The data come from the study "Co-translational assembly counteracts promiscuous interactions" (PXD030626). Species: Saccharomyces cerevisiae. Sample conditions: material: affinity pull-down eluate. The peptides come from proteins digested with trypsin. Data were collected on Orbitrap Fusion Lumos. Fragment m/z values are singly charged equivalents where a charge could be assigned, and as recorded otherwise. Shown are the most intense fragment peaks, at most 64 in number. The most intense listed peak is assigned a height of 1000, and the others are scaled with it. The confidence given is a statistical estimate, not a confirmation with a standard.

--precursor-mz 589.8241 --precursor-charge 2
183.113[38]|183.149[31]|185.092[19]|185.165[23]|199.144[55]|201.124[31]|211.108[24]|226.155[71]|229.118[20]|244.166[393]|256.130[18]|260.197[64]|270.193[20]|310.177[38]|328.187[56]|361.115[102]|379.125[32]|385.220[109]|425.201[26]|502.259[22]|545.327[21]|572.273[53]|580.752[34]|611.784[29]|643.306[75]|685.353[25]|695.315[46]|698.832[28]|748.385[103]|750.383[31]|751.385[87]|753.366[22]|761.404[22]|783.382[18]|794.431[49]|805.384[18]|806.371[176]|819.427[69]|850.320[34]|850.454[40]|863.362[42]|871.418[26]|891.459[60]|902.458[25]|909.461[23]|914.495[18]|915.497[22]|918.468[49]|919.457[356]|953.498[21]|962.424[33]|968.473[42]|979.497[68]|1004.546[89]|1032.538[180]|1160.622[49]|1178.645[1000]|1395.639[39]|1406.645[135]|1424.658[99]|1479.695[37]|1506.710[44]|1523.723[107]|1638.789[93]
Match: RLN(deam)EEYLIK
Confidence: confident
PTMs: deamidation on N3; Chemical formula: C53H87N13O17; Calculated mass: 1177.6343 Da; Cleavages seen: 6 of 8; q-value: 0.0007; Source protein: Acetyl-CoA carboxylase (ACC1, Q00955); Location: 2129-2137; Stretches of unproven order: R1-L2
Annotated peaks:
183.113[38] unknown|183.149[31] unknown|185.092[19] unknown|185.165[23] unknown|199.144[55] unknown|201.124[31] unknown|211.108[24] unknown|226.155[71] unknown|229.118[20] unknown|244.166[393] unknown|256.130[18] unknown|260.197[64] y2|270.193[20] b2|310.177[38] unknown|328.187[56] unknown|361.115[102] unknown|379.125[32] unknown|385.220[109] b3|425.201[26] unknown|502.259[22] unknown|545.327[21] unknown|572.273[53] unknown|580.752[34] unknown|611.784[29] unknown|643.306[75] b5|685.353[25] unknown|695.315[46] unknown|698.832[28] unknown|748.385[103] unknown|750.383[31] unknown|751.385[87] unknown|753.366[22] unknown|761.404[22] unknown|783.382[18] unknown|794.431[49] y6|805.384[18] unknown|806.371[176] b6|819.427[69] unknown|850.320[34] unknown|850.454[40] unknown|863.362[42] unknown|871.418[26] unknown|891.459[60] a7|902.458[25] unknown|909.461[23] y7|914.495[18] unknown|915.497[22] unknown|918.468[49] unknown|919.457[356] b7|953.498[21] unknown|962.424[33] unknown|968.473[42] unknown|979.497[68] unknown|1004.546[89] a8|1032.538[180] b8|1160.622[49] unknown|1178.645[1000] prec|1395.639[39] unknown|1406.645[135] unknown|1424.658[99] unknown|1479.695[37] unknown|1506.710[44] unknown|1523.723[107] unknown|1638.789[93] unknown